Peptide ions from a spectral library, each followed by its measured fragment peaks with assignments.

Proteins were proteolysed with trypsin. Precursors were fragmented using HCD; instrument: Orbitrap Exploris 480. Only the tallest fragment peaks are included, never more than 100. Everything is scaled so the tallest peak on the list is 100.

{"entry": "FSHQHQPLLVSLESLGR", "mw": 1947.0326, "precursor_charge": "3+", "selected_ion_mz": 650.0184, "ms2": [[120.080, 11, "imm. F"], [129.101, 7], [183.147, 13, "internal-PL-28"], [202.720, 8], [206.997, 8], [211.144, 10, "internal-PL"], [234.260, 8], [327.653, 11], [329.141, 7], [371.192, 9], [383.169, 37, "b6^2+"], [431.698, 16, "b7^2+"], [432.191, 11], [432.256, 14, "y4"], [474.241, 34], [488.238, 59, "b8^2+"], [544.780, 36, "b9^2+"], [561.293, 32, "y5"], [594.318, 15, "b10^2+"], [637.829, 12, "b11^2+"], [674.379, 22, "y6"], [761.409, 100, "y7"], [765.334, 40, "b6"], [860.477, 51, "y8"], [958.763, 10], [973.567, 34, "y9"], [974.550, 15], [1088.561, 9, "b9"], [1183.714, 10, "y11"]]}
P(correct): 0.99

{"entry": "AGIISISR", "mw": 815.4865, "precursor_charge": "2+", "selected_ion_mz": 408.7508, "ms2": [[120.080, 5], [129.065, 6, "b2"], [129.101, 6], [130.085, 4], [136.074, 2], [142.122, 4], [143.117, 8, "internal-GI-28"], [147.111, 8], [152.106, 2], [158.091, 2, "y1-17"], [171.111, 3, "internal-GI"], [173.127, 3, "internal-IS-28"], [175.117, 8, "y1"], [187.143, 11], [197.126, 4], [199.178, 15, "internal-II-28"], [201.122, 5, "internal-IS"], [214.155, 5, "a3"], [215.138, 6], [220.294, 2], [227.174, 5, "internal-II"], [242.147, 29, "b3"], [243.154, 2], [245.123, 7, "y2-17"], [260.194, 2], [262.150, 5, "y2"], [279.171, 2, "y5-18^2+"], [288.176, 2, "y5^2+"], [293.690, 1], [294.177, 2], [311.170, 3], [327.237, 3], [329.181, 2], [344.179, 3], [358.209, 2, "y3-17"], [361.241, 4], [375.232, 13, "y3"], [376.231, 2], [427.220, 3], [444.252, 3, "y4-18"], [445.232, 4, "y4-17"], [462.262, 100, "y4"], [490.282, 5], [557.336, 5, "y5-18"], [558.322, 4, "y5-17"], [575.346, 98, "y5"], [585.358, 2], [601.357, 2], [603.367, 15], [688.432, 6, "y6"], [704.412, 17], [714.398, 2], [745.447, 13, "y7"]]}
P(correct): 0.95

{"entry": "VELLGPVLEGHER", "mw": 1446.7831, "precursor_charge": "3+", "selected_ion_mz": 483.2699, "ms2": [[120.080, 46], [127.086, 16, "internal-GP-28"], [129.101, 12], [136.075, 16], [137.249, 7], [147.112, 9], [151.656, 7], [155.080, 31, "internal-GP"], [157.132, 7], [169.132, 27, "internal-PV-28"], [171.112, 8, "internal-LG"], [175.118, 25, "y1"], [183.147, 8], [185.163, 11], [187.108, 10], [193.098, 6], [197.128, 17, "internal-PV"], [199.179, 31, "internal-LL-28"], [201.122, 85, "a2"], [215.138, 15, "internal-EL-28"], [226.154, 12], [227.174, 9, "internal-LL"], [229.117, 100, "b2"], [242.703, 7], [243.134, 13, "internal-EL"], [254.149, 16, "internal-GPV"], [298.117, 10], [339.238, 8], [342.200, 17, "b3"], [370.686, 16, "y6^2+"], [393.806, 7], [441.216, 9, "y3"], [468.283, 8], [468.746, 41, "y8^2+"], [497.254, 48, "y9^2+"], [498.239, 46, "y4"], [503.292, 15], [553.804, 11, "y10^2+"], [554.303, 12, "y10^2+ isotope"], [627.280, 51, "y5"], [640.282, 9], [650.370, 32], [740.361, 74, "y6"], [839.431, 20, "y7"], [936.488, 23, "y8"], [993.513, 46, "y9"], [1013.553, 8]]}
P(correct): 0.99

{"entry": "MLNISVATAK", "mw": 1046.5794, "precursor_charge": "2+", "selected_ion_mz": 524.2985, "ms2": [[129.101, 7, "y1-18"], [143.117, 6], [147.112, 8, "y1"], [159.090, 4], [172.115, 20], [200.139, 10, "y2-18"], [217.135, 100, "a2"], [218.143, 7], [228.132, 8, "internal-LN"], [245.131, 25, "b2"], [245.329, 3], [315.164, 3, "internal-NIS"], [319.196, 11, "y3"], [320.785, 3], [359.173, 20, "b3"], [390.233, 10, "y4"], [412.216, 5], [489.303, 8, "y5"], [537.382, 3], [576.331, 38, "y6"], [689.418, 21, "y7"], [690.435, 4], [699.382, 4], [747.375, 5], [786.435, 5, "y8-17"], [803.455, 61, "y8"], [814.417, 5], [899.509, 4, "y9-17"], [916.536, 13, "y9"], [948.386, 4]]}
P(correct): 0.99

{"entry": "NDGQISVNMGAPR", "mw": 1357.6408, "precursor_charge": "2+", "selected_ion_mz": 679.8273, "ms2": [[125.732, 8], [129.101, 20], [175.118, 20, "y1"], [183.147, 25], [208.107, 22], [230.076, 28, "b2"], [272.171, 9, "y2"], [288.200, 11], [304.123, 17], [308.158, 12], [325.185, 14], [377.217, 13], [397.139, 9, "b4-18"], [400.227, 10, "y4"], [412.221, 25], [415.151, 18, "b4"], [490.299, 21], [645.307, 20, "y6"], [670.371, 100], [741.427, 11], [744.369, 15, "y7"], [823.435, 94], [831.405, 75, "y8"], [944.484, 38, "y9"], [1033.574, 47], [1132.638, 12]]}
P(correct): 0.99